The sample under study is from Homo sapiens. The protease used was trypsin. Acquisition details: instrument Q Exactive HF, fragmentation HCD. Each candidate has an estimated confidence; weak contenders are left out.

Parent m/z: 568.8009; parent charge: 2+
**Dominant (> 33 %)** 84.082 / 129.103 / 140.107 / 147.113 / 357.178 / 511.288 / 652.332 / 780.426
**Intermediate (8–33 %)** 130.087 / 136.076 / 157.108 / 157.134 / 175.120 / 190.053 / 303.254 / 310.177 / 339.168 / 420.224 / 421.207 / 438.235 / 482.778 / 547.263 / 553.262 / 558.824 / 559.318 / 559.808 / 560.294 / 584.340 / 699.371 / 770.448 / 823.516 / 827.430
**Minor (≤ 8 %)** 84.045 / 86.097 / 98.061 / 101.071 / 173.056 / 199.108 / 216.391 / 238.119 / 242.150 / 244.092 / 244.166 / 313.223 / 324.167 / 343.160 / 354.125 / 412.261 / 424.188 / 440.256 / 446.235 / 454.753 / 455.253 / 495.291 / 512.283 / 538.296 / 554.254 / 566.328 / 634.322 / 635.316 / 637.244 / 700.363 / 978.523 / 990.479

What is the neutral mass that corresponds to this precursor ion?
Result 1135.587 Da; calc: (m/z − 1.00728) × 2.

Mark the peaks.
129.10 [y1-H2O+]; 84.08 [K-NH3 immonium]; 511.29 [y8++]; 780.43 [y6+]; 357.18 [b3+]; 147.11 [y1+]; 652.33 [y5+]; 136.08 [Y immonium]; 560.29 [precursor-NH3++]; 310.18 [y2+]; 553.26 [y4+]; 130.09 [y1-NH3+]; 699.37 [b6+]; 584.34 [b5+]; 482.78 [y7++]; 438.24 [y3+]; 827.43 [b7+]; 421.21 [y3-NH3+]; 339.17 [b3-H2O+]; 420.22 [y3-H2O+]; 634.32 [y5-H2O+]; 242.15 [internal GK(prop)]; 313.22 [internal K(prop)K]; 566.33 [b5-H2O+]; 101.07 [Q immonium]; 84.05 [Q-NH3 immonium]; 244.09 [internal DQ]; 173.06 [b2+]; 343.16 [internal VDQ]

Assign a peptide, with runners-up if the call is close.
DGK(prop)KVDQYK - 90%

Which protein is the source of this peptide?
Thioredoxin domain-containing protein 5 (TXNDC5, Q8NBS9), residues 270 to 278.

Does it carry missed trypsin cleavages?
Number missed: 1, directly after K4.

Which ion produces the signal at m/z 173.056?
For m/z 173.056, the assignment is b2+: the first 2 residues (DG), charge 1+.

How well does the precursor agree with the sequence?
Error -0.1 ppm vs. calculated m/z 568.8009.